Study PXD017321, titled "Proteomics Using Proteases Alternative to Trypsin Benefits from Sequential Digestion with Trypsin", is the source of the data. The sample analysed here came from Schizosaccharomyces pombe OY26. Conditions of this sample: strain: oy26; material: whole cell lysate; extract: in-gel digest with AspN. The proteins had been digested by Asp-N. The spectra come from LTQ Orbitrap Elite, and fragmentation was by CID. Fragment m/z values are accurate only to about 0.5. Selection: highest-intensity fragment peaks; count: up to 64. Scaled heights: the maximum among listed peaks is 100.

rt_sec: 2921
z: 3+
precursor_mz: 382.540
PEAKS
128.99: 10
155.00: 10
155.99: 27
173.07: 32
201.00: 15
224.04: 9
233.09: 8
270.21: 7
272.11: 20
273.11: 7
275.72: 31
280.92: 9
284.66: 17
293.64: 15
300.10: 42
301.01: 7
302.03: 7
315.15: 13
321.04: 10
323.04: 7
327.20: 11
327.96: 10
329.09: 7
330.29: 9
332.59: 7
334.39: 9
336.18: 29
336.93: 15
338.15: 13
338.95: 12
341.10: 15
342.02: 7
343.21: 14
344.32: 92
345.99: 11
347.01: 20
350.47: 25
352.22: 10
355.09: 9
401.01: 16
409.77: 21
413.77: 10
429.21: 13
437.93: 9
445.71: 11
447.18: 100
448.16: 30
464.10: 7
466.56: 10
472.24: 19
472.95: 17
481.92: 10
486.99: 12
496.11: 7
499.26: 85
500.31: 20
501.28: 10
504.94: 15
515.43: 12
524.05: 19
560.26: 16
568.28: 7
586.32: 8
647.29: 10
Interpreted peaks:
- 155.99: y1
- 272.11: b2
- 280.92: y5^2
- 293.64: b5^2
- 300.10: y3
- 343.21: a3
- 344.32: y9^3
- 350.47: b6^2
- 437.93: y8^2
- 447.18: y4
- 448.16: y4 isotope
- 499.26: b4
- 500.31: b4 isotope
- 560.26: y5
- 568.28: b5-H2O
- 586.32: b5
- 647.29: y6
Assignment: DRVKSLFGSH, 99%
Modifications: none
Monoisotopic mass: 1144.5989 Da
Backbone bonds with an ion: 7 of 9
From protein: Heat shock protein 70 homolog lhs1 (SPAC1F5.06, Q10061)
Location: 538-547
Taxon: Schizosaccharomyces pombe
Order not fixed by the main ion series: V3-K4, G8-S9